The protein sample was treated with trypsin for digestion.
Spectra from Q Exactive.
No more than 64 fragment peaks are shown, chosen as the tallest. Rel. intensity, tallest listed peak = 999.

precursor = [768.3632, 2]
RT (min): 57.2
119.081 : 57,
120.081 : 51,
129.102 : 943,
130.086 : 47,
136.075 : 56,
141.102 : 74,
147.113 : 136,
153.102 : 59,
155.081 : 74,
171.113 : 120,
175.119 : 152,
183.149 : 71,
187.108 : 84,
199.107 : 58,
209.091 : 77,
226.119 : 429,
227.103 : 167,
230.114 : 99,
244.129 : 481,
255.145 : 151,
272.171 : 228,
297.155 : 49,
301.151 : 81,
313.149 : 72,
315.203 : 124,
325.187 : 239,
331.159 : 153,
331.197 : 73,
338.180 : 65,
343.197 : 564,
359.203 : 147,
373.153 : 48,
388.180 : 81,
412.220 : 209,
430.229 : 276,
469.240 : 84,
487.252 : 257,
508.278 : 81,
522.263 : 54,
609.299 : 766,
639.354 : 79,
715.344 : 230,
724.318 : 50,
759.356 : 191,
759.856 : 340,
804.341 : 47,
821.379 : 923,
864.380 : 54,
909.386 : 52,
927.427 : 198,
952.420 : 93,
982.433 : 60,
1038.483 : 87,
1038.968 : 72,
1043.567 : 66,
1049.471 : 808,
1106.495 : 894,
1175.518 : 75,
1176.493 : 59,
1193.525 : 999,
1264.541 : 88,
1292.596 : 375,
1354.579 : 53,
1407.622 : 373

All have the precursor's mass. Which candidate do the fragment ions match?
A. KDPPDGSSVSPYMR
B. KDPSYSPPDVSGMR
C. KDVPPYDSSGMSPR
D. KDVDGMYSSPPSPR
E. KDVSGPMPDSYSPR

Answer: E
A count of matched b and y ions gives 4 for A, 5 for B, 9 for C, 9 for D and 19 for E.

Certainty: high, 99%
Fragment annotation:
175.119: y1
272.171: y2
359.203: y3
522.263: y4
609.299: y5
821.379: y7
952.420: y8
1049.471: y9
1106.495: y10
1193.525: y11
1292.596: y12
1407.622: y13
244.129: b2
343.197: b3
430.229: b4
487.252: b5
715.344: b7
927.427: b9
1264.541: b12
255.145: y2-NH3
1175.518: y11-H2O
1176.493: y11-NH3
226.119: b2-H2O
227.103: b2-NH3
325.187: b3-H2O
412.220: b4-H2O
469.240: b5-H2O
315.203: a3
759.356: precursor-H2O++
155.081: int(GP)
187.108: int(VS)
373.153: int(SGPM)
136.075: imm(Y)
759.856: precursor-H2O++ iso1